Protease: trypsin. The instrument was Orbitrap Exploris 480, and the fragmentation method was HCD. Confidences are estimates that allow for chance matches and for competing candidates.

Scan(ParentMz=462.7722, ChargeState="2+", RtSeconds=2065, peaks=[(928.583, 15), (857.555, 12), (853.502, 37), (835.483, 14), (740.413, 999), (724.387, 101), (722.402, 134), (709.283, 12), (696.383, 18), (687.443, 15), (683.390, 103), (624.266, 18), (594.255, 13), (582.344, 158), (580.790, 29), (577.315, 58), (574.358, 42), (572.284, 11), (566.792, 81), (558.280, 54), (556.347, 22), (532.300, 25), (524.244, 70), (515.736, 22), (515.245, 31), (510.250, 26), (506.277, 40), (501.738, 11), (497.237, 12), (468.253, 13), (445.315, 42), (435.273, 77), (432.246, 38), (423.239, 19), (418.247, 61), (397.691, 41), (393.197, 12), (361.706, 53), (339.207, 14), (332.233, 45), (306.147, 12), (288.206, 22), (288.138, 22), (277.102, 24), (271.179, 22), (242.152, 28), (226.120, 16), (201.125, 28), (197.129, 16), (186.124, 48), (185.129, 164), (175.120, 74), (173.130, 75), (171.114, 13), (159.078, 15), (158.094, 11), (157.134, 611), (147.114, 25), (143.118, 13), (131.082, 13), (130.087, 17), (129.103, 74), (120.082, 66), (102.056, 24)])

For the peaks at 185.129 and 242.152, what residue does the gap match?
The residue matching the gap of 57.023 is glycine (G), residue mass 57.021.

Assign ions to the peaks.
120.08 is Imm-F; 131.08 is internal-GT-CO; 143.12 is internal-LG-CO; 157.13 is a2+; 158.09 is y1-NH3+; 159.08 is internal-GT; 171.11 is internal-LG; 175.12 is y1+; 185.13 is b2+; 242.15 is b3+; 271.18 is y2-NH3+; 288.14 is internal-GTF-H2O; 288.21 is y2+; 306.15 is internal-GTF; 361.71 is y6-H2O++; 418.25 is y3-NH3+; 435.27 is y3+; 582.34 is y4+; 683.39 is y5+; 722.40 is y6-H2O+; 740.41 is y6+; 835.48 is y7-H2O+; 853.50 is y7+

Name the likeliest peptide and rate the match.
- ALGTFFLR [99%]

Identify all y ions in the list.
y1, y2, y3, y4, y5, y6 and y7.

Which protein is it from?
Phosphomannomutase (C3Y92_12555, A0A4P6HLJ6, Solidesulfovibrio carbinolicus), residues 33 to 40.

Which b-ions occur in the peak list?
b2 and b3.